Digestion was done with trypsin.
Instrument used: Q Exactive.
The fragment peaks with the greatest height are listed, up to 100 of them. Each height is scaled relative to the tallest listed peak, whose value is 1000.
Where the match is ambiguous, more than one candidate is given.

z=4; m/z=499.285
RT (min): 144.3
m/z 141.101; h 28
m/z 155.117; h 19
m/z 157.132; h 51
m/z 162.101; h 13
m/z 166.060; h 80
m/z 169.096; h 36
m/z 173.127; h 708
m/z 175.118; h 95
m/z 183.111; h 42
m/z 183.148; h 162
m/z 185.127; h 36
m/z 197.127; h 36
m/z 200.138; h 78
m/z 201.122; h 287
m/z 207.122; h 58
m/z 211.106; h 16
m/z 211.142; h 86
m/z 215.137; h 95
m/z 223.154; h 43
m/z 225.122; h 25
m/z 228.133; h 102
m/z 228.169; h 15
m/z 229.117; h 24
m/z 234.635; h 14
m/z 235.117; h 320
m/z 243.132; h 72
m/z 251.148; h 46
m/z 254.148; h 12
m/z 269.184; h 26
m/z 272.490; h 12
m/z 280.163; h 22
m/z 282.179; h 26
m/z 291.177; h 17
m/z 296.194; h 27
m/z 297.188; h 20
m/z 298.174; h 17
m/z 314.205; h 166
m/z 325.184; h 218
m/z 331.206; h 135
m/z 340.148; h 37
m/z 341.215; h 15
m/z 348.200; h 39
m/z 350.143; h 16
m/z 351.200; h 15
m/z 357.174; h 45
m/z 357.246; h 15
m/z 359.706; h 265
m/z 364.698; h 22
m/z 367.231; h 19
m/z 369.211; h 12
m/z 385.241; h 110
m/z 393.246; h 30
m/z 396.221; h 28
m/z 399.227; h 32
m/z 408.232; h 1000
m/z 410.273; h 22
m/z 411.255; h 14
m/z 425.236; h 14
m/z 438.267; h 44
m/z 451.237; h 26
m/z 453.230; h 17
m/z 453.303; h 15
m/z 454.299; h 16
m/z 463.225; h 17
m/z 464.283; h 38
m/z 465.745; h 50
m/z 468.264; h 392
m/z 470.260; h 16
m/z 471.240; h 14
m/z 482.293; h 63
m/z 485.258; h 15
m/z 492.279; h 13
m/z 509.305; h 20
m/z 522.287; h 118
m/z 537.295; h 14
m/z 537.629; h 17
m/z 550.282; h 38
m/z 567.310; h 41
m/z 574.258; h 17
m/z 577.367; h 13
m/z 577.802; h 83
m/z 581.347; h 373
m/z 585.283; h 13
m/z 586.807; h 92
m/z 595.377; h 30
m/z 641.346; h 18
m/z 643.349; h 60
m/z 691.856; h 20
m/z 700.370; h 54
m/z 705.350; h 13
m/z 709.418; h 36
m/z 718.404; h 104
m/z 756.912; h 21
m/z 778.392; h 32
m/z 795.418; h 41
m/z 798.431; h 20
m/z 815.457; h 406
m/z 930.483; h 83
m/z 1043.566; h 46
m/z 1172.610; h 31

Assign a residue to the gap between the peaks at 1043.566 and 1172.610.
The gap equals 129.044 and corresponds to glutamate (E), which has a residue mass of 129.043.

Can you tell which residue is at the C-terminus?
Arginine, i.e. R.

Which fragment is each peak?
int(AP-CO) (141.101), int(LA-CO) (157.132), int(AP) (169.096), a2 (173.127), y1 (175.118), b2-H2O (183.111), int(PL-CO) (183.148), int(LA) (185.127), int(LN-CO) (200.138), b2 (201.122), int(PH-CO) (207.122), int(PL) (211.142), int(LE-CO) (215.137), int(HI-CO) (223.154), int(LE-H2O) (225.122), int(LN) (228.133), int(ID) (229.117), y4 2+ (234.635), int(PH) (235.117), int(LE) (243.132), int(HI) (251.148), y7 3+ (272.490), int(LAP) (282.179), y5 2+ (291.177), b3-H2O (296.194), b3 (314.205), int(PLN) (325.184), y3 (331.206), int(LNL) (341.215), int(PHI) (348.200), int(DPH) (350.143), int(NLE) (357.174), a4 (357.246), y6 2+ (359.706), b4-H2O (367.231), b4 (385.241), int(APLN) (396.221), y7 2+ (408.232), int(PLNL) (438.267), y4-NH3 (451.237), a5 (454.299), int(IDPH) (463.225), b5-H2O (464.283), y8 2+ (465.745), y4 (468.264), int(LNLE) (470.260), int(LEID) (471.240), b5 (482.293), int(PHIH) (485.258), y9 2+ (522.287), y14 3+ (537.295), y14 3+ iso1 (537.629), int(PLNLE) (567.310), b6-H2O (577.367), y10-H2O 2+ (577.802), y5 (581.347), y10 2+ (586.807), b6 (595.377), int(PHIHGV) (641.346), y11 2+ (643.349), y12-NH3 2+ (691.856), y12 2+ (700.370), b7 (709.418), y6 (718.404), y13 2+ (756.912), y7-NH3 (798.431), y7 (815.457), y8 (930.483), y9 (1043.566), y10 (1172.610)

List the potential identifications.
1) SLLAPLNLEIDPHIHGVR 99%

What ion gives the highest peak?
m/z 408.232 is identified as y7 2+, representing the last 7 residues (PHIHGVR), charge 2+.

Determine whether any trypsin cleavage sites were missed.
The peptide contains none.

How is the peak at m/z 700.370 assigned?
The signal at m/z 700.370 is annotated y12 2+: the last 12 residues (NLEIDPHIHGVR), charge 2+.